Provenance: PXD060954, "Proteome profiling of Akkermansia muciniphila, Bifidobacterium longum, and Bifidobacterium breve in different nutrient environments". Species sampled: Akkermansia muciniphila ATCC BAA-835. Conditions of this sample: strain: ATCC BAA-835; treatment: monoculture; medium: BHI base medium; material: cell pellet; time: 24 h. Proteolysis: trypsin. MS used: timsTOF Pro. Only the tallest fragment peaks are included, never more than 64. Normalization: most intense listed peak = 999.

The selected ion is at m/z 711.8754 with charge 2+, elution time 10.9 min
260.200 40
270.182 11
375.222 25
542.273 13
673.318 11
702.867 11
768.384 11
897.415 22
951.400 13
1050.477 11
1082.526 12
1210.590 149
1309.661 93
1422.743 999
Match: IVGAGKEETYDLK (confidence 99%)
Modified residues: none; Chemical formula: C63H103N15O22; Calculated mass: 1421.7402 Da; Error: -2.8 ppm; Species: Akkermansia muciniphila; Observed mass: 1421.736 Da; Residues the ladder does not order: G5-K6, E8-Y10, L12-K13
Assignments: 260.200 (y_2), 270.182 (b_3), 375.222 (y_3), 702.867 (parent-H2O^2), 768.384 (y_6), 897.415 (y_7), 1082.526 (y_9), 1210.590 (y_11), 1309.661 (y_12), 1422.743 (parent)